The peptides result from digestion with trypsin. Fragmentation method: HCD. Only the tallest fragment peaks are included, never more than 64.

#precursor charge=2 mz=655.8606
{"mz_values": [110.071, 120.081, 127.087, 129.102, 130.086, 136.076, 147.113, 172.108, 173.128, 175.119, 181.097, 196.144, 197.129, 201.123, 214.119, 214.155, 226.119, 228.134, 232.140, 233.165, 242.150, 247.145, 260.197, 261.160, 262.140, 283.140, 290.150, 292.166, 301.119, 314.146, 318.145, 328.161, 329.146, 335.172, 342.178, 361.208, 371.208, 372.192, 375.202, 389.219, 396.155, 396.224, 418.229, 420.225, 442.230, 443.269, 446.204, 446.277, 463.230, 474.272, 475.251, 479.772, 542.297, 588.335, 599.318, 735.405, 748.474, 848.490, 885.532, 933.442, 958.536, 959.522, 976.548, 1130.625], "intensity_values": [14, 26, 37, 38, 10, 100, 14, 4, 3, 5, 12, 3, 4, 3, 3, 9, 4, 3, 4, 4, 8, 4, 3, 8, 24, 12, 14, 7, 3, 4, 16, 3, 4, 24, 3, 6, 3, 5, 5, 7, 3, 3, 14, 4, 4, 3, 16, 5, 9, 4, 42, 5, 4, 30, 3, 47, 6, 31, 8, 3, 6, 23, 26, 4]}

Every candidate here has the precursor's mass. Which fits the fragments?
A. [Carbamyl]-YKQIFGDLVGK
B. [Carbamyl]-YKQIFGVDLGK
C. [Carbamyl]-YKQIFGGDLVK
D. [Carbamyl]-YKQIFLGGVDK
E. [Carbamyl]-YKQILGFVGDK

D fits best. How many b and y ions does each candidate match? 7 for A, 7 for B, 7 for C, 11 for D and 8 for E.

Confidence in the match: 0.95
Fragment assignments: 136.08 Y immonium; 735.41 y(7); 475.25 y(5); 129.10 y(1)-H2O; 848.49 y(8); 588.34 y(6); 976.55 y(9); 120.08 F immonium; 262.14 y(2); 335.17 b(2); 959.52 y(9)-NH3; 446.20 b(3)-NH3; 318.15 b(2)-NH3; 418.23 y(4); 147.11 y(1); 130.09 y(1)-NH3; 214.16 int QI-CO; 463.23 b(3); 242.15 int QI; 261.16 int IF; 389.22 int QIF; 361.21 y(3); 958.54 y(9)-H2O; 375.20 int FLGG; 479.77 y(9)-H2O++; 233.17 int IF-CO; 329.15 int GGVD; 214.12 int GGV; 228.13 int LGG